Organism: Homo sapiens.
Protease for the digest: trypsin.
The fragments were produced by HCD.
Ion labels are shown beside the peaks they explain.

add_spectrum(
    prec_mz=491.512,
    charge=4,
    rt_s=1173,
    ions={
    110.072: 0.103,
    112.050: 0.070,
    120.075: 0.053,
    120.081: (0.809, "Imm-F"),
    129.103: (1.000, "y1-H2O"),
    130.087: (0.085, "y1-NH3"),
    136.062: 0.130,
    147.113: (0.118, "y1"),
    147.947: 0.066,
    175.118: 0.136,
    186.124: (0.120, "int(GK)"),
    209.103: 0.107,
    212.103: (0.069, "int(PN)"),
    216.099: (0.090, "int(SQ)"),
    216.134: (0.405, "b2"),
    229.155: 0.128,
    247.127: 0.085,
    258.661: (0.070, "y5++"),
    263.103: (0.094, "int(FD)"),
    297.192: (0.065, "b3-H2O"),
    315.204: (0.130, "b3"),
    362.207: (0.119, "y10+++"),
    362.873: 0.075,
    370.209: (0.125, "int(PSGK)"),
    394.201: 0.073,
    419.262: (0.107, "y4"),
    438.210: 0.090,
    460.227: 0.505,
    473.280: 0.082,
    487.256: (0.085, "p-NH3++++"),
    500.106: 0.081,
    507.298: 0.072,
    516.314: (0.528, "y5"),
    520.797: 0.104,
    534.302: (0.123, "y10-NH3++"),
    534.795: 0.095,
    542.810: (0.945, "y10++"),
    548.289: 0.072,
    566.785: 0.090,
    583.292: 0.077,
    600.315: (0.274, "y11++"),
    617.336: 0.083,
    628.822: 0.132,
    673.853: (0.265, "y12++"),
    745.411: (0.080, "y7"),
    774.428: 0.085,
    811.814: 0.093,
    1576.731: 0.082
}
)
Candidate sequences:
1. SKVSSQFDPNKQTPSGKK, 99%
PTMs: none | Cleavages seen: 9 of 17 | From protein: Exosome complex component 10 (EXOSC10, Q01780) | Neutral mass: 1962.019 Da